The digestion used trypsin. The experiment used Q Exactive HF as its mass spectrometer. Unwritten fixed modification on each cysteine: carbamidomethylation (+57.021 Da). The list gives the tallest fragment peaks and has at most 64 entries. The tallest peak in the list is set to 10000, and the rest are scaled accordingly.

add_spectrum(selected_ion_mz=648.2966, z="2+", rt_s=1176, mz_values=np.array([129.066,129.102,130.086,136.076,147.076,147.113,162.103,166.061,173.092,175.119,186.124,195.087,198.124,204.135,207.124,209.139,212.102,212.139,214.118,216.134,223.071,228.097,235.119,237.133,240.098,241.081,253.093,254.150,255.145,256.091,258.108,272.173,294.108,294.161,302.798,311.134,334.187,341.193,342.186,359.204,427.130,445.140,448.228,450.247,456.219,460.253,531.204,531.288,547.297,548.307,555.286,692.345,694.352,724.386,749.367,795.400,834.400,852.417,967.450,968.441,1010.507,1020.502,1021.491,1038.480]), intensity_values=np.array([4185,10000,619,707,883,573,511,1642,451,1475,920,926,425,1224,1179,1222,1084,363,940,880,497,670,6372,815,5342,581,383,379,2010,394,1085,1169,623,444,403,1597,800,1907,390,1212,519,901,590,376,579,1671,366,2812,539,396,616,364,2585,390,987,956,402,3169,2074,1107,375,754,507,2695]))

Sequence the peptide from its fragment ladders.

The precursor's neutral mass is 1294.579 Da, given m/z 648.2966 and charge 2+.

y series, C-terminal end first, starting from the mass of water plus a proton (19.018):
y1 175.119: +156.101 = R
y2 272.173: +97.054 = P
y3 359.204: +87.031 = S
y4 460.253: +101.049 = T
y5 531.288: +71.035 = A
y6 694.352: +163.064 = Y
y7 795.400: +101.048 = T
y8 852.417: +57.017 = G
y9 967.450: +115.033 = D
y10 1038.480: +71.030 = A
The gap from the last y ion to the whole peptide (MH+) is 257.11, which corresponds to a gap that fits A + W, or E + Q (order open)

Partial sequence: (257.11 Da)ADGTYATSPR.

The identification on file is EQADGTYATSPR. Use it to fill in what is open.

- EQ: calculated 257.101, observed 257.11
Peptide mass: 1294.579 Da (calculated).

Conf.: near certain
Interpreted peaks: Y immonium (136.076), int. AT (173.092), y1 (175.119), b2-H2O (240.098), b2-NH3 (241.081), y2-NH3 (255.145), b2 (258.108), y2 (272.173), b3-H2O (311.134), y3-H2O (341.193), y3 (359.204), y4 (460.253), y5 (531.288), y6 (694.352), y7 (795.400), y8 (852.417), y9 (967.450), y10 (1038.480)